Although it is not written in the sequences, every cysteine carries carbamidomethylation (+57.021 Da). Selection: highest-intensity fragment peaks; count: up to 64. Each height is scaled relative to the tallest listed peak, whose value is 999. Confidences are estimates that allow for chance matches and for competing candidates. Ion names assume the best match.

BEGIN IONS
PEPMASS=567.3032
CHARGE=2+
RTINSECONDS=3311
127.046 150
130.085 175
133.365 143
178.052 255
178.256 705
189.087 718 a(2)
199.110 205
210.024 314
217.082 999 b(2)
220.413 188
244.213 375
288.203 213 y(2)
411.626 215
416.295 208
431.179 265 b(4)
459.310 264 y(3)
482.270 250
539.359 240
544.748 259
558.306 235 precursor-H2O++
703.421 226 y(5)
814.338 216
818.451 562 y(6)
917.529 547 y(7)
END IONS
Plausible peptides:
1. SEVDMLK[+43.0058]IR	probable
Mods: carbamylation on K7 | Explained intensity: 51% | Order not fixed by the main ion series: S1-E2, M5-L6, I8-R9

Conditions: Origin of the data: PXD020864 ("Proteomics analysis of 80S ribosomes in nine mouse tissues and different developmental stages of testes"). Source species: Mus musculus. Digest: trypsin. Instrument used: Orbitrap Fusion Lumos. Fragmentation used: HCD.